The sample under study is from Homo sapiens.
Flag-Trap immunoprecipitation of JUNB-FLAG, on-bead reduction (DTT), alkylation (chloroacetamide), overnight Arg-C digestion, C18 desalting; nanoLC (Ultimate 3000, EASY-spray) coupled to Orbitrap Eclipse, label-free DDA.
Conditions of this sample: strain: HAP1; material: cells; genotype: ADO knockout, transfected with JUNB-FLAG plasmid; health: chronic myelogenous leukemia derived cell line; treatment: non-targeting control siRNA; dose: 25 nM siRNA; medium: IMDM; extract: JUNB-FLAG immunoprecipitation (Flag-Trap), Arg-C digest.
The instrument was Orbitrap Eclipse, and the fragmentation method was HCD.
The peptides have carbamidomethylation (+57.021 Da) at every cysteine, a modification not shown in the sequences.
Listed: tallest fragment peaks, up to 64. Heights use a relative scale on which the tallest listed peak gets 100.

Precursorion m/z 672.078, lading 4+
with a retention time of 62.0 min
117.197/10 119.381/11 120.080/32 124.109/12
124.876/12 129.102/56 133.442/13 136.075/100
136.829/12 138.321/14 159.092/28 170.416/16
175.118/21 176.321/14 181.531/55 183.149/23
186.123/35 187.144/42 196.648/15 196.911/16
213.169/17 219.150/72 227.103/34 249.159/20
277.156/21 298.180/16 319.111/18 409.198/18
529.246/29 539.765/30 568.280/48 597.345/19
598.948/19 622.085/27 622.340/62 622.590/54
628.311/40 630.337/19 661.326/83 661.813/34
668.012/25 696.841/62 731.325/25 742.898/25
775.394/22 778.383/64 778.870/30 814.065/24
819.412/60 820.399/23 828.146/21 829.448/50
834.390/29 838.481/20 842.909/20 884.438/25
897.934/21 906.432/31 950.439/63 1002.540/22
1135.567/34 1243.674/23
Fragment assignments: 175.12: y1 +R | 950.44: y9 | 539.77: y10++ +K | 1135.57: y11 +G | 568.28: y11++ | 661.33: y12++ +W | 696.84: y13++ +A | 778.38: y14++ +Y | 906.43: y16++ +QQ | 775.39: b7 | 219.15: a2 | 298.18: internal PLS | 319.11: internal SCA | 529.25: internal PLSCA | 628.31: internal PLSCAV | 120.08: imm F | 136.08: imm Y | 159.09: imm W
Candidate peptides:
#1 VFPLSCAVQQYAWGKMGSNSEVAR 90%
Mods: only the fixed ones | Elemental formula: C118H181N33O35S2 | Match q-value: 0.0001 | Protein's organism: Homo sapiens | Neutral mass: 2684.283 Da